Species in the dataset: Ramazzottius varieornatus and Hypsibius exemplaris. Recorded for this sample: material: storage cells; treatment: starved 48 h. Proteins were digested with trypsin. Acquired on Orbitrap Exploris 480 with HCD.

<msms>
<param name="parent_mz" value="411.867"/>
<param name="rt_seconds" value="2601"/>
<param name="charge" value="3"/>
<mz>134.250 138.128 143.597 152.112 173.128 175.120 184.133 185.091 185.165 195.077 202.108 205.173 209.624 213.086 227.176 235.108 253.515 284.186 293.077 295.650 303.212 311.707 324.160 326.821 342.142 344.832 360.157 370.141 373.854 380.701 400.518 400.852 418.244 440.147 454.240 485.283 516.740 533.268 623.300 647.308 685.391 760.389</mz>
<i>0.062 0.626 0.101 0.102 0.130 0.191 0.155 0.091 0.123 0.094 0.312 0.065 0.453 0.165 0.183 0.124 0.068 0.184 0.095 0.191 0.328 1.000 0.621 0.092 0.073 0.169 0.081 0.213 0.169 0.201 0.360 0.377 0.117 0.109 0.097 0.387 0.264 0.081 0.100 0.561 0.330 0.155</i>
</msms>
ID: NPDFLGGDDKR
Chance of being right: 0.99
PTMs: none
Formula: C52H80N16O19
Calculated monoisotopic mass: 1232.5786 Da
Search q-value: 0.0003
Protein: NAC-A/B domain-containing protein (RvY_14208-1, A0A1D1VUE2)
Position in protein: 167-177
Measured neutral mass: 1232.579 Da
Peak assignments:
* 143.597 = y2-NH3++
* 152.112 = y2++
* 175.120 = y1
* 195.077 = b2-NH3
* 209.624 = y3++
* 295.650 = y5++
* 303.212 = y2
* 324.160 = y6++
* 360.157 = int(PDF)
* 373.854 = y10+++
* 380.701 = y7++
* 418.244 = y3
* 454.240 = y8++
* 533.268 = y4
* 647.308 = y6
* 760.389 = y7